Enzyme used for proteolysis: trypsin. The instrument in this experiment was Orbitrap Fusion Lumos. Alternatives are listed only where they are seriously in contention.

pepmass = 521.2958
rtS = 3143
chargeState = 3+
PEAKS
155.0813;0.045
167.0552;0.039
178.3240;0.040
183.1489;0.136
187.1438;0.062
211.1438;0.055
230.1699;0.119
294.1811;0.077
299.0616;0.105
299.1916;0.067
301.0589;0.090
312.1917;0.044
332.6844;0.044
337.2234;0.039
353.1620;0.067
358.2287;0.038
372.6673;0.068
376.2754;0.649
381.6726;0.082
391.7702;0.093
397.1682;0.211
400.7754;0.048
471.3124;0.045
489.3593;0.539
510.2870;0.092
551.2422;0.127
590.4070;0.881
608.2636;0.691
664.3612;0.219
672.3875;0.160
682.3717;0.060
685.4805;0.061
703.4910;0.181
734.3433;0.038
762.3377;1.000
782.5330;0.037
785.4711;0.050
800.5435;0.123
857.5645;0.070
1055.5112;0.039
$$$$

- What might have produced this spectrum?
    [TMT6plex]-S[Phospho]PGGPGPLTLK[TMT6plex]: 99%

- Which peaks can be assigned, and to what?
  155.0813 int(PG) | 183.1489 int(PL-CO) | 211.1438 int(PL) | 230.1699 intact tag | 294.1811 int(PLT-H2O) | 312.1917 int(PLT) | 376.2754 y1 | 391.7702 y5-H2O^2 | 397.1682 b1 | 400.7754 y5^2 | 489.3593 y2 | 510.2870 b4-H3PO4 | 551.2422 b3 | 590.4070 y3 | 608.2636 b4 | 664.3612 b6-H3PO4 | 685.4805 y4-H2O | 703.4910 y4 | 734.3433 a6 | 762.3377 b6 | 782.5330 y5-H2O | 800.5435 y5 | 857.5645 y6 | 1055.5112 b9-H2O

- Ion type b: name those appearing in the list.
  b1, b3, b4 and b6.

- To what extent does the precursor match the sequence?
  That is an error of -1.7 ppm, since the calculated m/z is 521.2967.

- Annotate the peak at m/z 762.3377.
  The peak at m/z 762.3377 comes from b6, that is, the first 6 residues (SPGGPG), charge 1+.